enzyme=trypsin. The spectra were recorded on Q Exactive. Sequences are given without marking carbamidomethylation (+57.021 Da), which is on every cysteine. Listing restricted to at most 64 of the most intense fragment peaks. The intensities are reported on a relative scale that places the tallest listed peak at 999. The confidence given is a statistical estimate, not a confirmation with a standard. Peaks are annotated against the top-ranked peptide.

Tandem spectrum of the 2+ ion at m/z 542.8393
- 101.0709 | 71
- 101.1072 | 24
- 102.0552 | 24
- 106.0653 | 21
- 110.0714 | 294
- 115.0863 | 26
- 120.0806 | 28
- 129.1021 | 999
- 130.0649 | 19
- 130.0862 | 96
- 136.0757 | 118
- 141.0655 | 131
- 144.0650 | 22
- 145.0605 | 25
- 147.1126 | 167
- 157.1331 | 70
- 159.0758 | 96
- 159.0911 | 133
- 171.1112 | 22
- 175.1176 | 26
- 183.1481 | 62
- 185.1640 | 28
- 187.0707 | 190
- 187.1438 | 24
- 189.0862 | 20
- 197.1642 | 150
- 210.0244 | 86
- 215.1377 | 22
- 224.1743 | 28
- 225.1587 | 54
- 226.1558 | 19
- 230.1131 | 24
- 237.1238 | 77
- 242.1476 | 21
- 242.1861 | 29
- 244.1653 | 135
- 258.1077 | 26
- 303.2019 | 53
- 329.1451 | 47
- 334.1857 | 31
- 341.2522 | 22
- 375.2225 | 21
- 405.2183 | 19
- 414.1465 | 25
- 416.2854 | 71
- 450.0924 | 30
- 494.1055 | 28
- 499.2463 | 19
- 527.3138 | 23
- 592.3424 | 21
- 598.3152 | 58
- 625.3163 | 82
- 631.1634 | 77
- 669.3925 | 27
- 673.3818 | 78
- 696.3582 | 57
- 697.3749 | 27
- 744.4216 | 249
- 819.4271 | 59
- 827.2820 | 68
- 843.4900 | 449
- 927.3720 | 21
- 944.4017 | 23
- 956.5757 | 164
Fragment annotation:
101.0709,Imm-Q
101.1072,a1
102.0552,Imm-E
129.1021,y1-H2O
130.0862,y1-NH3
147.1126,y1
224.1743,b2-H2O
225.1587,b2-NH3
242.1861,b2
303.2019,y3
329.1451,AEQ internal
341.2522,b3
416.2854,y4
527.3138,y5-NH3
669.3925,b6
673.3818,y6
744.4216,y7
843.4900,y8
956.5757,y9
Sequence: KIVAEQLGVK, probability 99%
PTMs: none; Precursor error: -1.1 ppm; Explained intensity: 51%; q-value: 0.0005; Precursor neutral mass: 1083.664 Da